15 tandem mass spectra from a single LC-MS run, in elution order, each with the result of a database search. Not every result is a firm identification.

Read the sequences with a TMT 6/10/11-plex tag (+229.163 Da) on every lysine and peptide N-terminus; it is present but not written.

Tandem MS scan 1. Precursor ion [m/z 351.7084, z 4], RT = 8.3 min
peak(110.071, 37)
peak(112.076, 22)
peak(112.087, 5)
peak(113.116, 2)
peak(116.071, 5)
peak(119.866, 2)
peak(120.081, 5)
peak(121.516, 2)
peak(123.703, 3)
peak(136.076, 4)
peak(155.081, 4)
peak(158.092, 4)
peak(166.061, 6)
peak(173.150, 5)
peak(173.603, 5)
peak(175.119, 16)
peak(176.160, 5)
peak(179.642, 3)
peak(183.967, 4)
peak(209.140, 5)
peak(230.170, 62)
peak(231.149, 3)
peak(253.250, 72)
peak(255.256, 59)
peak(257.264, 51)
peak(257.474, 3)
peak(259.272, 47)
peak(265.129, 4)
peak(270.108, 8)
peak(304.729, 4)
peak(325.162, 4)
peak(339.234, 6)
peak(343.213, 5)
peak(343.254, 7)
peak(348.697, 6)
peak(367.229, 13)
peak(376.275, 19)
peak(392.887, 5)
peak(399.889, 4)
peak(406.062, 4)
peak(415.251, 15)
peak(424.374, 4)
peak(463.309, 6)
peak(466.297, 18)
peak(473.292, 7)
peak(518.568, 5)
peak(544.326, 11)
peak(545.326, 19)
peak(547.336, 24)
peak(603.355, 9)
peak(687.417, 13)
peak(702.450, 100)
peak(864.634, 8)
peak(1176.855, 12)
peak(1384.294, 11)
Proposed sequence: no peptide assigned

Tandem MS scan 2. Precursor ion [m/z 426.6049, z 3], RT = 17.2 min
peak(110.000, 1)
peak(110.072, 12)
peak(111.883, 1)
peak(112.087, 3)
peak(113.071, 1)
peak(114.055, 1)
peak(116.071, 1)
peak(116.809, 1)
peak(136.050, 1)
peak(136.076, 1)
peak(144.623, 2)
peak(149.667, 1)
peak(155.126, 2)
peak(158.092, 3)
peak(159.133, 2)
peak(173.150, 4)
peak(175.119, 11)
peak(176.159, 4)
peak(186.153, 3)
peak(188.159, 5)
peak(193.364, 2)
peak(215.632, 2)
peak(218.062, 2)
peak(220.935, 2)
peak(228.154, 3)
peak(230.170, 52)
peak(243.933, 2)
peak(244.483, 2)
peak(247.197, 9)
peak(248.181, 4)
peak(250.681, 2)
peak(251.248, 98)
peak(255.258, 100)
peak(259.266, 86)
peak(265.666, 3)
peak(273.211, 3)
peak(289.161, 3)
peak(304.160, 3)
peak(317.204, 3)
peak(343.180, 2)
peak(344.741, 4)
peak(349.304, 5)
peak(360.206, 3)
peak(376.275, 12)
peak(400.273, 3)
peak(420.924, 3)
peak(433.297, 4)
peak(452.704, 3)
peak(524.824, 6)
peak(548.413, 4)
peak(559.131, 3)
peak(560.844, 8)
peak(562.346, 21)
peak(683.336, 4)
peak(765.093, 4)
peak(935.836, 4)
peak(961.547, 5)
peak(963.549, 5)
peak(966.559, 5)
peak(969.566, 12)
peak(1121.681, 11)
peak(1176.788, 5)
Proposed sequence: no confident match

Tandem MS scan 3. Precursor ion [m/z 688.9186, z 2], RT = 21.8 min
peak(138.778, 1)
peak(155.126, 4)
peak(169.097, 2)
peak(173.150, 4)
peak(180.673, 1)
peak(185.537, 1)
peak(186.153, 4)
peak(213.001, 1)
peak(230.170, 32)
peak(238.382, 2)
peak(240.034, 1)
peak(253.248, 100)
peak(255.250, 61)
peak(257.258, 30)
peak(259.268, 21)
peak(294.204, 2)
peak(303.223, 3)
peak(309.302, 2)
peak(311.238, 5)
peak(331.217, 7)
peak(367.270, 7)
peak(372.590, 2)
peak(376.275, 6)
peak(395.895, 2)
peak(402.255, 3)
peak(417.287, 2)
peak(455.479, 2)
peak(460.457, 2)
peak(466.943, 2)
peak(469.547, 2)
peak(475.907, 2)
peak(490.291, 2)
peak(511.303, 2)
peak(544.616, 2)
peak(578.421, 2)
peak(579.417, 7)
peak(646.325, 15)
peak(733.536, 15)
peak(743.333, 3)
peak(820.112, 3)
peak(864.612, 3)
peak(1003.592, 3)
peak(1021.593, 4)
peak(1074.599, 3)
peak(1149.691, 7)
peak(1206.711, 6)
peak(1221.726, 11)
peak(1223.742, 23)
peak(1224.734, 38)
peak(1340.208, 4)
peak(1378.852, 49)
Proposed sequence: not identified

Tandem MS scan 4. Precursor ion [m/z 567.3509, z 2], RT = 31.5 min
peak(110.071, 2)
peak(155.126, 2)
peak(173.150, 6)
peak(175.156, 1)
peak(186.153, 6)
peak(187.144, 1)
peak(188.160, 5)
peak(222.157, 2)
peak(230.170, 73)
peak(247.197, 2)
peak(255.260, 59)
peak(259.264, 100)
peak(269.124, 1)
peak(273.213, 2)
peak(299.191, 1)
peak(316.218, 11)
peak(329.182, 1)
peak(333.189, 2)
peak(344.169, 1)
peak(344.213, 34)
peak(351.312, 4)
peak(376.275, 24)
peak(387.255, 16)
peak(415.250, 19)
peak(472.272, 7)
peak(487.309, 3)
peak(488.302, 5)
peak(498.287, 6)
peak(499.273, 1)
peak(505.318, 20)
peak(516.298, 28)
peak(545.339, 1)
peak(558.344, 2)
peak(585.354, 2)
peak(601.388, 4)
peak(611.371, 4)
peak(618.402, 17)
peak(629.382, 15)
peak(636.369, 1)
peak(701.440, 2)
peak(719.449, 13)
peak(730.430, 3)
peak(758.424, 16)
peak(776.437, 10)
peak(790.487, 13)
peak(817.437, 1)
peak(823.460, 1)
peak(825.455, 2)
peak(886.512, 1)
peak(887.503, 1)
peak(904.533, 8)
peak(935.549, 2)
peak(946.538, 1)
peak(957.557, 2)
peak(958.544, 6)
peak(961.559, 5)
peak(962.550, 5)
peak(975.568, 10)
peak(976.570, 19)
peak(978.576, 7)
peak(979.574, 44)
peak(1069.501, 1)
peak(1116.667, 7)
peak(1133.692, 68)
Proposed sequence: no peptide assigned

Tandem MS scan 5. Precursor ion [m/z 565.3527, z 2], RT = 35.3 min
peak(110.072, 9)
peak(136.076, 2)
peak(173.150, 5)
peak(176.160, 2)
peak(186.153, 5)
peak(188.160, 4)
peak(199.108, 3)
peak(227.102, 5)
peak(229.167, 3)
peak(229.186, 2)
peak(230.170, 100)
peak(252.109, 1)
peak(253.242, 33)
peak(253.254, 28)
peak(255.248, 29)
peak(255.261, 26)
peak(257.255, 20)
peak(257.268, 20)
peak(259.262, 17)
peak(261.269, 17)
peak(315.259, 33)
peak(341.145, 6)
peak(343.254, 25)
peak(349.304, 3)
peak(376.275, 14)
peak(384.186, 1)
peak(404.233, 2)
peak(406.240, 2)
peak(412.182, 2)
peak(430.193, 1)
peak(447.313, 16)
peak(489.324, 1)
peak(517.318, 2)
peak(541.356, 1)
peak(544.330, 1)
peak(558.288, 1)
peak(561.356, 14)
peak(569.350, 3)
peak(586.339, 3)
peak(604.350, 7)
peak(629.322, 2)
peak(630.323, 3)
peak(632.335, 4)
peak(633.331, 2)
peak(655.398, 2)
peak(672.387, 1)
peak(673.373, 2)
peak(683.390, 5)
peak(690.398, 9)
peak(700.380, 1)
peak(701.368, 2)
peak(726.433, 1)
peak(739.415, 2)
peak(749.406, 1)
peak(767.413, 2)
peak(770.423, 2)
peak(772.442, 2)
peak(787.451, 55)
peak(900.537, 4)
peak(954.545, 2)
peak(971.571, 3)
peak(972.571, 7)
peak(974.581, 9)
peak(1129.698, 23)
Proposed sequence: LPGGEAK - 0.15 / LPGGAEK - 0.15 / anything else - 0.70
The peaks leave doubt about the order of one residue pair.
Ion assignments (first sequence):
y1: 376.275
y2: 447.313
y5: 690.398
y6: 787.451
b1: 343.254
b5: 683.390
y5-H2O: 672.387
y5-NH3: 673.373
y6-NH3: 770.423
a1: 315.259
a5: 655.398
parent: 1129.698
internal PGGE: 341.145
internal PGGEA: 412.182
intact tag: 230.170

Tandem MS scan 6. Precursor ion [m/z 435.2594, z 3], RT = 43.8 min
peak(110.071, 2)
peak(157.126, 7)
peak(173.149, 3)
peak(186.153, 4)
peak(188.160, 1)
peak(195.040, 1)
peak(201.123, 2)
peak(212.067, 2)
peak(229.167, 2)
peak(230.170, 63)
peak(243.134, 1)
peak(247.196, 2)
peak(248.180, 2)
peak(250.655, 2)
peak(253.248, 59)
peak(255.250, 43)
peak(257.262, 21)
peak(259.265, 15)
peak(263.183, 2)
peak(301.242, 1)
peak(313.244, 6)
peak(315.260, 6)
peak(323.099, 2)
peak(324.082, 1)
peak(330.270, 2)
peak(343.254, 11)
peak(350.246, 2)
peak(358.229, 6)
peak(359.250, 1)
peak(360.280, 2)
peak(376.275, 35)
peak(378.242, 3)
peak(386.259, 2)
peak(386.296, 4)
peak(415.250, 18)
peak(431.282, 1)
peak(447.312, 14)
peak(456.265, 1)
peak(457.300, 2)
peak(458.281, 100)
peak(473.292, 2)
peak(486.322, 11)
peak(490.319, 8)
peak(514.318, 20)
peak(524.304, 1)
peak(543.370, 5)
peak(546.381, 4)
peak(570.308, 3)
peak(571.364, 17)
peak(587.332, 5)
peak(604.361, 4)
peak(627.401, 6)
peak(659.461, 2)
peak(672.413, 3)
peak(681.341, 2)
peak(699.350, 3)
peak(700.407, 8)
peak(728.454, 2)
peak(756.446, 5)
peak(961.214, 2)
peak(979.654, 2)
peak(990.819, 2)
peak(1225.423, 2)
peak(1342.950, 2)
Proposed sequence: LDLENNK - 0.90
Modified residues: only the fixed ones
Calculated mass: 1302.7549 Da
Ion assignments:
y1: 376.275
y2: 490.319
y3: 604.361
b1: 343.254
b2: 458.281
b3: 571.364
b4: 700.407
y1-NH3: 359.250
y2-NH3: 473.292
y3-NH3: 587.332
a1: 315.260
a3: 543.370
a4: 672.413
intact tag: 230.170

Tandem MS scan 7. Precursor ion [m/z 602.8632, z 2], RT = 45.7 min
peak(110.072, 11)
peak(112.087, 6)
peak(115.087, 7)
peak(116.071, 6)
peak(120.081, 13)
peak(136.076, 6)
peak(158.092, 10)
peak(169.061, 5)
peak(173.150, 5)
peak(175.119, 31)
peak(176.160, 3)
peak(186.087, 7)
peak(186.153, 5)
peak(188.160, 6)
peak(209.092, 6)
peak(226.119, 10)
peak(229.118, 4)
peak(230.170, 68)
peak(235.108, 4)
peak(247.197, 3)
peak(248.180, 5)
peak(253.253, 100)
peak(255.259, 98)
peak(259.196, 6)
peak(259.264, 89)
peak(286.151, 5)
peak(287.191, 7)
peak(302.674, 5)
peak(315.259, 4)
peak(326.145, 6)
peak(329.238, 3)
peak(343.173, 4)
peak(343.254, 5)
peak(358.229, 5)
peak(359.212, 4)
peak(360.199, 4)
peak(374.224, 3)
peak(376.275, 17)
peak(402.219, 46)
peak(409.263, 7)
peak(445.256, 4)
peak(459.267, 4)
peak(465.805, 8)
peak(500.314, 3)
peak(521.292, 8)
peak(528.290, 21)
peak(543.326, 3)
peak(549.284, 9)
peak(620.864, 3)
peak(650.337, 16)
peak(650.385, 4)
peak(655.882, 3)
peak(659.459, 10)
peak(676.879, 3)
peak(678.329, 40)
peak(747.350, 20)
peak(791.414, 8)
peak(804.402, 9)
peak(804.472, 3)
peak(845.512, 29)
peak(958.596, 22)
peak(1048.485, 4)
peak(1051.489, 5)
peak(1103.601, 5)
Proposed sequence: no confident match

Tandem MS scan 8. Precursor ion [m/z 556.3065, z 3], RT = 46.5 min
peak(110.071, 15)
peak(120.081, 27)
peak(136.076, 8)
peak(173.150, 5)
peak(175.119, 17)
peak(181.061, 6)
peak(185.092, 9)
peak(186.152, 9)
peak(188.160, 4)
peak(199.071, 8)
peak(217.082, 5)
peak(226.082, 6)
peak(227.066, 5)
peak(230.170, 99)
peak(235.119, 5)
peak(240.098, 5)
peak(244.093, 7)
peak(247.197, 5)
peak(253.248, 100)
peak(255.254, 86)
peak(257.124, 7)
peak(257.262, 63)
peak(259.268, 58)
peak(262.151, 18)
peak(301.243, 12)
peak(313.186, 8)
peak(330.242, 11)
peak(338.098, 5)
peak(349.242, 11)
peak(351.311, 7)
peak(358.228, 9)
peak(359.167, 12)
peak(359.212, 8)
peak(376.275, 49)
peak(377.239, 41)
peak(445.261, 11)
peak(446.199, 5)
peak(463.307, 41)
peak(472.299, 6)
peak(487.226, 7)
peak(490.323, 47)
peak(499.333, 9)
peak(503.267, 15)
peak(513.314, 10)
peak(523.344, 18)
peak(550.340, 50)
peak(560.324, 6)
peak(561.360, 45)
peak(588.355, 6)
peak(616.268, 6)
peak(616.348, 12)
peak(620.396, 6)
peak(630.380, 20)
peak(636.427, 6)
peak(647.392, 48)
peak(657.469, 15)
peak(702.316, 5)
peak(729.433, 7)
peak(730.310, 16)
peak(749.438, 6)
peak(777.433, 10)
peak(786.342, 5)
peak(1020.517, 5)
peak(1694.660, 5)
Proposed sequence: FLASEQDPSSK - 0.99
Modified residues: only the fixed ones
Calculated mass: 1665.8979 Da
Protein: Coatomer subunit beta (KIW84_076892, A0A9D4VXQ5)
Organism: Pisum sativum
Ion assignments:
y1: 376.275
y2: 463.307
y3: 550.340
y4: 647.392
b1: 377.239
b2: 490.323
b3: 561.360
b5: 777.433
b7: 1020.517
b4-H2O: 630.380
a1: 349.242
a5: 749.438
F immonium: 120.081
intact tag: 230.170

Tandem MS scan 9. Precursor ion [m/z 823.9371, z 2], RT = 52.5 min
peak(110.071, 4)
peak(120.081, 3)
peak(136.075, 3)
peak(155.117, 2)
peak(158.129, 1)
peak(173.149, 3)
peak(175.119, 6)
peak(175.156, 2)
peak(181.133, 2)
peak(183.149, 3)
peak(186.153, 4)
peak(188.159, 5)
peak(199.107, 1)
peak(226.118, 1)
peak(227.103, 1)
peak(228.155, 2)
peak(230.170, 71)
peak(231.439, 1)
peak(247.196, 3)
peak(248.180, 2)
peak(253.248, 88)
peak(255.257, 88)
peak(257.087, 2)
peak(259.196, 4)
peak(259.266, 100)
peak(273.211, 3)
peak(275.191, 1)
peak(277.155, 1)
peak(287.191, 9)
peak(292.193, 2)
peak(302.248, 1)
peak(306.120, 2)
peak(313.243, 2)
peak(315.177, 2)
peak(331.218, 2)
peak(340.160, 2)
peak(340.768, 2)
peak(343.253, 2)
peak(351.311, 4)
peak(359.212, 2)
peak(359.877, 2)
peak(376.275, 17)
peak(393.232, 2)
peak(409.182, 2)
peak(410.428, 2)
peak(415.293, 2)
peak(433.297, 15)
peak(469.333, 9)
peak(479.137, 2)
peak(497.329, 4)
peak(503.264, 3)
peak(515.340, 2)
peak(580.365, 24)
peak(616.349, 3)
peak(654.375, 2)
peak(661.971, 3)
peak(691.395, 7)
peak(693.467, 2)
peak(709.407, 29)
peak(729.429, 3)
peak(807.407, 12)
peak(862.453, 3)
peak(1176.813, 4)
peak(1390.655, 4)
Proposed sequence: unidentified

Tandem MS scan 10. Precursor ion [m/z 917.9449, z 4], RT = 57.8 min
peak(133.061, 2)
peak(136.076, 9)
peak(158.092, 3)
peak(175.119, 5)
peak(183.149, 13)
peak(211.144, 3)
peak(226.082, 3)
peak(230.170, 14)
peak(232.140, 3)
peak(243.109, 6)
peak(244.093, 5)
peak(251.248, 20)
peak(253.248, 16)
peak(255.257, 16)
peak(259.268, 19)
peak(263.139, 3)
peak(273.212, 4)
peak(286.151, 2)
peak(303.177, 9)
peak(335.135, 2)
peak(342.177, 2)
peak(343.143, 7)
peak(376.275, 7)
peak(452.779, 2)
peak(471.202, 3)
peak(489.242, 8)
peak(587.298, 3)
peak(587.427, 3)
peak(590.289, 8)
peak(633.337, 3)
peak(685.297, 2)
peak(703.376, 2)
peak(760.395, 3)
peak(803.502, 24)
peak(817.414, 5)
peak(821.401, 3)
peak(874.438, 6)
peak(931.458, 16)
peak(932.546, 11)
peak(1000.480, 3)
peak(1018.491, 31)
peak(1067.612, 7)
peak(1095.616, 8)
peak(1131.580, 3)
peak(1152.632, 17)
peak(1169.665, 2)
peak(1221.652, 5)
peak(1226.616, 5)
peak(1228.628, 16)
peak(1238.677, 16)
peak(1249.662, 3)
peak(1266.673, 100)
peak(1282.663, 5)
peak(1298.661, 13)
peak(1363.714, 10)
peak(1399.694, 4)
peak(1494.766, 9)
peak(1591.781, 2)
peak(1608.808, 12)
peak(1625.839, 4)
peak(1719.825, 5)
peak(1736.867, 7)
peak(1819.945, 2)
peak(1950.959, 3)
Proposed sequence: no peptide assigned

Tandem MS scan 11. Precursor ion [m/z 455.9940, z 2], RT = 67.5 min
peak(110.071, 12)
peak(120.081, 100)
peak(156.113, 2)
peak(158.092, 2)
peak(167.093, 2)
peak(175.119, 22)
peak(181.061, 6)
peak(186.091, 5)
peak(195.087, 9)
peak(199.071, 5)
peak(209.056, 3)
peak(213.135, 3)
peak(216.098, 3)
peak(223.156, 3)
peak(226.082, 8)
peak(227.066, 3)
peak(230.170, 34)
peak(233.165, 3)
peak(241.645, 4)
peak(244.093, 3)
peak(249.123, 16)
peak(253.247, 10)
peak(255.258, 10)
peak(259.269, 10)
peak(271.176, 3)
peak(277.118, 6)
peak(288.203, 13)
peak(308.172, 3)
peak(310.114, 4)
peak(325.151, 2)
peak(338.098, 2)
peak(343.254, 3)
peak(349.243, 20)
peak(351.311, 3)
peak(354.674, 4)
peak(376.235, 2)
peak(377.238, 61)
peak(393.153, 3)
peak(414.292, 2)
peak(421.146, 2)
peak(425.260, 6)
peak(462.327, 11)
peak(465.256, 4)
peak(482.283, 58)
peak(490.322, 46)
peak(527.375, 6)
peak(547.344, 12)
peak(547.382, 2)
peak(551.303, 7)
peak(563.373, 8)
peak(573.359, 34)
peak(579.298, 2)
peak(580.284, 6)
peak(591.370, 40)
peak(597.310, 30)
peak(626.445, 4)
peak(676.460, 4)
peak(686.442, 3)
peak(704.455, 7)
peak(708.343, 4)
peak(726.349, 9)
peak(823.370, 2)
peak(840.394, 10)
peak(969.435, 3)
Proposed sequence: not identified

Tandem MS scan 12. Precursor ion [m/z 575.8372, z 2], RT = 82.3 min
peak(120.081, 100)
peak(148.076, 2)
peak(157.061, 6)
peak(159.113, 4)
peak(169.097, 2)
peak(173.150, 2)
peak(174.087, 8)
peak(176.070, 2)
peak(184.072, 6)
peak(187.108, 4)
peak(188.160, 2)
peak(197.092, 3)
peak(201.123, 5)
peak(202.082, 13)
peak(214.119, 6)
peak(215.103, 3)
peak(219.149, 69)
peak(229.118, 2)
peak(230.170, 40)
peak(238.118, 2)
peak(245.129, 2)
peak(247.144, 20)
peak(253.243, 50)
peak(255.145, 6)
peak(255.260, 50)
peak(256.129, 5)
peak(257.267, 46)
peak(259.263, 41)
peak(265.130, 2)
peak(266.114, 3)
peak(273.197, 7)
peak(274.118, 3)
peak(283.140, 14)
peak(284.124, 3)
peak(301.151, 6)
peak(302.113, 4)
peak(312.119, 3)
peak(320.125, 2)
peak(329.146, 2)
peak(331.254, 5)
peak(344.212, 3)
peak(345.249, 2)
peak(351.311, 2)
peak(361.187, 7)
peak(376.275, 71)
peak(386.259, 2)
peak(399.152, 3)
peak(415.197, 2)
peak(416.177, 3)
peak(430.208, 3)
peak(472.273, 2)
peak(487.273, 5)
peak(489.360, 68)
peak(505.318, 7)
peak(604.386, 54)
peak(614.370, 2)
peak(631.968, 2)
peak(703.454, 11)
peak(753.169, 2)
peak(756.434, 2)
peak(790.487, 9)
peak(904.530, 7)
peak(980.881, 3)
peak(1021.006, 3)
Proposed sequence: no reliable match

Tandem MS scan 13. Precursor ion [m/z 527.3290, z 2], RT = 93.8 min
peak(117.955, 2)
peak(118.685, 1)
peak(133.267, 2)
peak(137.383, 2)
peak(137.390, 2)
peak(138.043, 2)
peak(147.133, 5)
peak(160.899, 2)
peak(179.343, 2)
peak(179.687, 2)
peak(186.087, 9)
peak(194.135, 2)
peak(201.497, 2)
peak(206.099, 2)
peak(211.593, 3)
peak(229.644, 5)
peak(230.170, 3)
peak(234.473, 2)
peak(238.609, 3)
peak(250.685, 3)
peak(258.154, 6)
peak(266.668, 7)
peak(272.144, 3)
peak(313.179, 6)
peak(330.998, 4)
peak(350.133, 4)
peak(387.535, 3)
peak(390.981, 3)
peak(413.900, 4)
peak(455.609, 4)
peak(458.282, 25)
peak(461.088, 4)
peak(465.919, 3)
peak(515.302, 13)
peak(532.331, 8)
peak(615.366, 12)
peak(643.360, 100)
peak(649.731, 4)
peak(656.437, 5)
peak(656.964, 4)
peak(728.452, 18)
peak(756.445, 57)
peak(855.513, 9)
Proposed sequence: no reliable match

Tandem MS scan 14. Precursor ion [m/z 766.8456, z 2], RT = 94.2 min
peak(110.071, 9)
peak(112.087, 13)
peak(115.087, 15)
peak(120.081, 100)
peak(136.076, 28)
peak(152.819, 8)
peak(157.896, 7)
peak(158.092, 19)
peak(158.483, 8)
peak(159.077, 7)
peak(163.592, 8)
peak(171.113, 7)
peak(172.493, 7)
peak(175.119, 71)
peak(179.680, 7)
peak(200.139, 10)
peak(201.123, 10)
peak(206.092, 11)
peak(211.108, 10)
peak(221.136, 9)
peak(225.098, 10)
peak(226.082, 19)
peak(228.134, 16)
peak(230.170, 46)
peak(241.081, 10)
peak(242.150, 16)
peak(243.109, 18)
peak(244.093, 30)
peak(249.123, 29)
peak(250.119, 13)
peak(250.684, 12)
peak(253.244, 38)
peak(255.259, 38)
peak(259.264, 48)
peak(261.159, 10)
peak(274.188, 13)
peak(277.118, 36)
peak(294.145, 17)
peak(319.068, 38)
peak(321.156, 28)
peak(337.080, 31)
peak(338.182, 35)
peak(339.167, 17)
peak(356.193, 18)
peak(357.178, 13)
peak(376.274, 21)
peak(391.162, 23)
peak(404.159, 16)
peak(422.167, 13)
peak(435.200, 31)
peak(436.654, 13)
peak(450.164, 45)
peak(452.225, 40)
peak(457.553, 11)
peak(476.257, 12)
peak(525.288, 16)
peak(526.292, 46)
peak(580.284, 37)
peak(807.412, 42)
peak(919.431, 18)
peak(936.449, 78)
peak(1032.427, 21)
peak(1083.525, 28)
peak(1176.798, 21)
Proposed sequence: not identified

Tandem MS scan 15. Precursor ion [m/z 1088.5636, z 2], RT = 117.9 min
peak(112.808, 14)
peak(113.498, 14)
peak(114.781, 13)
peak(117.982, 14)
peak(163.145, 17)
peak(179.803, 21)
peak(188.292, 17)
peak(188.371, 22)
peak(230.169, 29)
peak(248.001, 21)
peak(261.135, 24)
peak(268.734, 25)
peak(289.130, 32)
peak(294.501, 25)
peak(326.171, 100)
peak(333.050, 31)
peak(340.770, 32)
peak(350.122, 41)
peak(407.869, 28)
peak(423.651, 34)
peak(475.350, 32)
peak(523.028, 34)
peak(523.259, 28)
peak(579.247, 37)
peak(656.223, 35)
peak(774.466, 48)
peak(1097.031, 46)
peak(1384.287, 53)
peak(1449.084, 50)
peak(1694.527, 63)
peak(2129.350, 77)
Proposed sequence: none found

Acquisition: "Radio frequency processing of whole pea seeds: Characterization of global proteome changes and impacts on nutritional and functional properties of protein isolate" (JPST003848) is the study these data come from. The sample comes from Lathyrus oleraceus subsp. oleraceus. The sample: material: seed protein isolate. The enzyme used for digestion was trypsin. MS instrument: Q Exactive.